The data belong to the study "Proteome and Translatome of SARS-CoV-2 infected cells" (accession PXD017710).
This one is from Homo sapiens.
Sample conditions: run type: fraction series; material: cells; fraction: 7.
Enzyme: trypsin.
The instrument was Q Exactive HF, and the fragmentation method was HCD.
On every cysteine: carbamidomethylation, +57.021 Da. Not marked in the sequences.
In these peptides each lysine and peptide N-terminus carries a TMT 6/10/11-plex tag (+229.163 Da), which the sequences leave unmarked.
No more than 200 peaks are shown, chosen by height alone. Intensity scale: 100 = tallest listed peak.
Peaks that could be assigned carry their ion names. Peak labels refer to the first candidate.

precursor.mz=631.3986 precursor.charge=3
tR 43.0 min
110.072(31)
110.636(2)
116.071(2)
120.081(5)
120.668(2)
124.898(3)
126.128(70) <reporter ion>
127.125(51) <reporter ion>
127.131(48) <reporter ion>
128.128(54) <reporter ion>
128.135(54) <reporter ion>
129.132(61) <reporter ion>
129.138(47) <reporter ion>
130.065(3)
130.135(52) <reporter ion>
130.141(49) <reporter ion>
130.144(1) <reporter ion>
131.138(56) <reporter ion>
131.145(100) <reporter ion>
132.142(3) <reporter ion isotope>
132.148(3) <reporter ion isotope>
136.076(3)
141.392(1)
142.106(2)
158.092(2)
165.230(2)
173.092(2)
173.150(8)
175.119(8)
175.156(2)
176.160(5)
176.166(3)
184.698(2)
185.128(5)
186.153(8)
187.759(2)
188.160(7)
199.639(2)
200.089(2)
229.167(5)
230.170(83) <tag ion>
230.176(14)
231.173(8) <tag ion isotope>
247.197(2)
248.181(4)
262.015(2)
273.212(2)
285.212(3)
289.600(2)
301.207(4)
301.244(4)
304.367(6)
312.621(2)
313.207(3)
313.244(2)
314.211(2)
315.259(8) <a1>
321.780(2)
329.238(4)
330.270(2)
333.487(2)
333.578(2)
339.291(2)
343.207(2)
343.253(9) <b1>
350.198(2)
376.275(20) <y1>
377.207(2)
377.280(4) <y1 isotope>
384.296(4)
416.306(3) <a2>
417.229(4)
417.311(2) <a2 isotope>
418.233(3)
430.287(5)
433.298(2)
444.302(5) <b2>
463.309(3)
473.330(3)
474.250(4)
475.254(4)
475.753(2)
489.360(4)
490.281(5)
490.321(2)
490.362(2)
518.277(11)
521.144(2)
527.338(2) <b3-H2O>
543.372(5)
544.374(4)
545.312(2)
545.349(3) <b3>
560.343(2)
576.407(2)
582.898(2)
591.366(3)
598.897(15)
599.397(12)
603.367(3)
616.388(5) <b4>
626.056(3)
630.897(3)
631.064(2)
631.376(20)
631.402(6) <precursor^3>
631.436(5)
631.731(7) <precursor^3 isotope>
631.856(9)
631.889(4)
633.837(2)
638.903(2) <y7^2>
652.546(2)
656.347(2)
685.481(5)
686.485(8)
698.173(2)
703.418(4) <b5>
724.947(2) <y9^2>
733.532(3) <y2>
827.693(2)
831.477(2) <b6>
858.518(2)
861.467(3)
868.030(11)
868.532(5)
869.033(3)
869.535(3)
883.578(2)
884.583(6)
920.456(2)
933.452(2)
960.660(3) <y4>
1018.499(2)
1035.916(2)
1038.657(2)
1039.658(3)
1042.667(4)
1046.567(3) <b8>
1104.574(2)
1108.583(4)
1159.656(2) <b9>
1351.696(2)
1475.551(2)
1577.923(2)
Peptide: LTTASQTNIKK [near certain]
PTMs: only the fixed ones | Calculated mass: 1891.1711 Da | Explained intensity: 66% | Backbone bonds with an ion: 10 of 10 | Measured neutral mass: 1891.174 Da | Order not shown by the fragments: none